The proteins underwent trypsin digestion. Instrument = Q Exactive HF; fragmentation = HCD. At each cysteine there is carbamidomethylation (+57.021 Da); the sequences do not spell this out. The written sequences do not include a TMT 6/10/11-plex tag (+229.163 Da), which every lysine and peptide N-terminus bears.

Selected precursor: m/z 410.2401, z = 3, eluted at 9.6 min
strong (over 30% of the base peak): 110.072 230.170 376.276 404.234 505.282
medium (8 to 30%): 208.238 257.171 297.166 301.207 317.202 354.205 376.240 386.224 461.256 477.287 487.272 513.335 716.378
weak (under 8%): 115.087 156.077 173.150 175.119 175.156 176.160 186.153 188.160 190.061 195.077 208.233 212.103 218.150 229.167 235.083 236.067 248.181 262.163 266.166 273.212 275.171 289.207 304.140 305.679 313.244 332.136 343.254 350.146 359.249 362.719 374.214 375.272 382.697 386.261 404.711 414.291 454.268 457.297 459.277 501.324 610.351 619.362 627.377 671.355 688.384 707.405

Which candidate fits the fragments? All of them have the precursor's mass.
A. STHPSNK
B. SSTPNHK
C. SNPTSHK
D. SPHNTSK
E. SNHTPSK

(B)
The matched b and y ions number 2 for A, 9 for B, 5 for C, 2 for D and 2 for E.

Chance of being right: 0.99
Assigned peaks:
  376.276 y1
  513.335 y2
  257.171 y2^2
  627.377 y3
  362.719 y4^2
  317.202 b1
  404.234 b2
  505.282 b3
  716.378 b5
  359.249 y1-NH3
  610.351 y3-NH3
  305.679 y3-NH3^2
  707.405 y4-NH3
  354.205 y4-NH3^2
  386.224 b2-H2O
  487.272 b3-H2O
  289.207 a1
  376.240 a2
  477.287 a3
  688.384 a5
  212.103 internal PN
  110.072 H immonium
  230.170 intact tag